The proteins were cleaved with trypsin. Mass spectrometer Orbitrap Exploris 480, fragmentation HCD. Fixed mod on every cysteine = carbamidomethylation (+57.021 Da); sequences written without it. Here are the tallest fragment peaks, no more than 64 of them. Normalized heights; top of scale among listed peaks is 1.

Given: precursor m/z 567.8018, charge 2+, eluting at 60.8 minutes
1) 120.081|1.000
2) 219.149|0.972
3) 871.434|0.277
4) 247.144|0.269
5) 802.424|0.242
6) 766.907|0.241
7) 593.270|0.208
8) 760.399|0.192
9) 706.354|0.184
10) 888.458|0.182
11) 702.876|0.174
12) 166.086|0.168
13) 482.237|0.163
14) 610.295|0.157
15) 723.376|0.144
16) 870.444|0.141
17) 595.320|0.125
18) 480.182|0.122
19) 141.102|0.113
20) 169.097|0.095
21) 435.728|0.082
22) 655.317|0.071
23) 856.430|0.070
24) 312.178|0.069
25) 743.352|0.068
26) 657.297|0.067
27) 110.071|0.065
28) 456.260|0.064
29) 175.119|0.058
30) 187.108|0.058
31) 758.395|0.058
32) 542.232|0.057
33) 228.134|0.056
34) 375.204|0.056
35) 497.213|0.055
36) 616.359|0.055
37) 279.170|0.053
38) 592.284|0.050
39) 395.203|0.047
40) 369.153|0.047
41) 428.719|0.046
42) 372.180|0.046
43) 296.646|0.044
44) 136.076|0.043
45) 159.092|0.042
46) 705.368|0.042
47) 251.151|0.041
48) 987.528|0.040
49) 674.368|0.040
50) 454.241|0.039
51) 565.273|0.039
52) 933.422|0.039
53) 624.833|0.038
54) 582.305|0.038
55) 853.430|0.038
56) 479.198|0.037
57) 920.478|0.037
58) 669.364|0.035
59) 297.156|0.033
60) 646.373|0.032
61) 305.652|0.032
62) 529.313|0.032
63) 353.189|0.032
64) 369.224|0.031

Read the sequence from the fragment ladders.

The precursor's neutral mass is 1133.589 Da, given m/z 567.8018 and charge 2+.

With water plus a proton (19.018) as the starting point, the y ladder from the C-terminus reads:
y1 166.086: +147.068 = F
y2 279.170: +113.084 = L/I
y4 529.313: +250.143 = a gap consistent with H + L/I
y ion 760.399: +231.086 = a gap consistent with A + C(+57.02)
y ion 888.458: +128.059 = Q
y ion 987.528: +99.070 = V
Last y -> MH+ (whole peptide): 147.07 = F

b ions: N-terminus first, starting mass one proton (1.007):
b2 247.144: +246.137 = a gap consistent with F + V
b3 375.204: +128.060 = Q
b ion 743.352: +368.148 = an unassigned stretch
b ion 856.430: +113.078 = L/I
MH+ minus water minus the last b ion: 260.16 = a gap consistent with F + L/I

b 743.352 plus y 529.313 differs from the neutral mass plus two protons by 137.06 = H

Result: FVQ{231.086}HLLF, incomplete where a mass is shown. Mass does not tell L from I, so L stands for either.

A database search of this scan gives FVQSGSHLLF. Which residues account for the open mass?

231.086 = SGS (calculated 231.086)
The whole peptide comes to 1133.587 Da, against 1133.589 measured.

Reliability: confident
Annotation: 120.081 is Imm-F | 219.149 is a2 | 871.434 is y8-NH3 | 247.144 is b2 | 760.399 is y7 | 888.458 is y8 | 166.086 is y1 | 870.444 is y8-H2O | 435.728 is y8-H2O++ | 856.430 is b8 | 743.352 is b7 | 110.071 is Imm-H | 228.134 is internal VQ | 375.204 is b3 | 279.170 is y2 | 395.203 is internal GSHL | 369.153 is internal SGSH | 428.719 is b8++ | 372.180 is b7++ | 251.151 is internal HL | 987.528 is y9 | 529.313 is y4